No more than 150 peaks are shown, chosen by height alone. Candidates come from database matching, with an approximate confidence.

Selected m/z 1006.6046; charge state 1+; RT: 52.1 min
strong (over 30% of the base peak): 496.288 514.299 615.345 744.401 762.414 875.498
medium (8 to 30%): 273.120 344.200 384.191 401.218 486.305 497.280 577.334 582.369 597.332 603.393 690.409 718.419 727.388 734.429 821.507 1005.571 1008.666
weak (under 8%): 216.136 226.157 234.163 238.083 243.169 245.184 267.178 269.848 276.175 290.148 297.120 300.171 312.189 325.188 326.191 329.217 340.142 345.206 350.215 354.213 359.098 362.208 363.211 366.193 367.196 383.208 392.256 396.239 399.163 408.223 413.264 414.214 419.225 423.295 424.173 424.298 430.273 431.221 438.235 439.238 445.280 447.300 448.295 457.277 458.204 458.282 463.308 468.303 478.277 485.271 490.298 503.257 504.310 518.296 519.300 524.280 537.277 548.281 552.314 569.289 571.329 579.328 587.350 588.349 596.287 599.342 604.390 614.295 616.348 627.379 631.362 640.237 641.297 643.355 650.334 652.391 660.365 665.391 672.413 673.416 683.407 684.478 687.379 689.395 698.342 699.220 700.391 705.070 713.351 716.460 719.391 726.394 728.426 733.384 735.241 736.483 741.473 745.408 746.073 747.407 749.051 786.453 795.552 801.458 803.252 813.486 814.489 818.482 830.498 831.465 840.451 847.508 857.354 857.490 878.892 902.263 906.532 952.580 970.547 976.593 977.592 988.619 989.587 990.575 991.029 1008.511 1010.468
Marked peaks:
- y2, 245.184
- y3, 392.256
- y7, 821.507
- b3, 273.120
- b4, 401.218
- b5, 514.299
- b6, 615.345
- b7, 762.414
- b8, 875.498
- b4-H2O, 383.208
- b4-NH3, 384.191
- b5-H2O, 496.288
- b6-H2O, 597.332
- b7-H2O, 744.401
- b8-H2O, 857.490
- a5, 486.305
- a6, 587.350
- a7, 734.429
- a8, 847.508
- internal SK, 216.136
- internal SKI, 329.217
- internal ITF-H2O, 344.200
- internal ITF, 362.208
- internal QSKI, 457.277
- internal KITF, 490.298
- internal ITF-H2O M+1, 345.206
- internal QSKI M+1, 458.282
- b6 M+1, 616.348
- b7-H2O M+1, 745.408
Shortlist:
  GQSKITFLL, firm
Chemical formula: C47H79N11O13
Precursor error: +11.4 ppm
Matched intensity: 51%
Backbone bonds with an ion: 7 of 8
Source protein: Importin-5 (IPO5, O00410)
Location: 38-46
Order not shown by the fragments: G1-Q2

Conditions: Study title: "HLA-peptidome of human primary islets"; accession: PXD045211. The sample derives from Homo sapiens. The spectra come from peptides that were not subjected to protease digestion. Acquired on timsTOF SCP.